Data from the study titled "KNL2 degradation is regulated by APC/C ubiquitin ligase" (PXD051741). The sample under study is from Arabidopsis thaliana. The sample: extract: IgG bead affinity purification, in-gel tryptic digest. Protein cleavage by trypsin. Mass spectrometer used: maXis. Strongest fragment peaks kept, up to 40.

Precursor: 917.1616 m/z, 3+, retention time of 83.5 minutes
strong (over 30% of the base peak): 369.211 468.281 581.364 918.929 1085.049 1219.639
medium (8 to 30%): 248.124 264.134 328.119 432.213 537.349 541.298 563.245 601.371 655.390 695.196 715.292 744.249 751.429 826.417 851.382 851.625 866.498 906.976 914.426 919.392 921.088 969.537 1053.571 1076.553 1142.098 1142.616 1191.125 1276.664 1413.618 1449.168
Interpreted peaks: y18^2 (906.976) | y22^2 (1085.049) | y24^2 (1191.125) | y25^2 (1219.639) | b4 (369.211) | b5 (468.281) | b6 (581.364) | b9 (866.498) | y22-17^2 (1076.553)
Rank 1: (+26)-TAIGVLGDLADTLGSHVGGLIQQSVSSK
Chance of being right: 40%
Precursor neutral mass: 2748.463 Da